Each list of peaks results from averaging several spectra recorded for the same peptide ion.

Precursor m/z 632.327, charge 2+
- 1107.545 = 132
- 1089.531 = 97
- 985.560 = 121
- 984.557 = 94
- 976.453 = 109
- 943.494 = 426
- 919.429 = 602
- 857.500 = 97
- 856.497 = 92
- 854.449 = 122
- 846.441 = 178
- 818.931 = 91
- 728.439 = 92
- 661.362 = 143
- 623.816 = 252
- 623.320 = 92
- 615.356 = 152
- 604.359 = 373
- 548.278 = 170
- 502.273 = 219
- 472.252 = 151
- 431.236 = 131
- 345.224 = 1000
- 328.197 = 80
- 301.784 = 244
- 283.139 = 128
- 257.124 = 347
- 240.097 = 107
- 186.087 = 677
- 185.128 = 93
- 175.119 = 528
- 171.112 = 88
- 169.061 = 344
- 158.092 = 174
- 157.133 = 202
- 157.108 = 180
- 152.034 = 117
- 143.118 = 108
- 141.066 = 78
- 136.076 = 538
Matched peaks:
ion	m/z
y1 +R	175.119
y3 +GL	345.224
y11	1107.545
b9	919.429
b10 +G	976.453
b11 +L	1089.531
y1-H2O	157.108
y1-NH3	158.092
y3-NH3	328.197
precursor-H2O^2+	623.320
precursor-NH3^2+	623.816
Candidate peptides:
- RTIAMGSSDGLR, probability 90%
Modified residues: none
Chemical formula: C50H90N18O18S
Theoretical neutral mass: 1262.6401 Da
Explained intensity: 36%
Bond coverage: 4 of 11
Residues the ladder does not order: T2-D9

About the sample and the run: In terms of species, the sample is from Escherichia coli. Precursor fragmentation: HCD.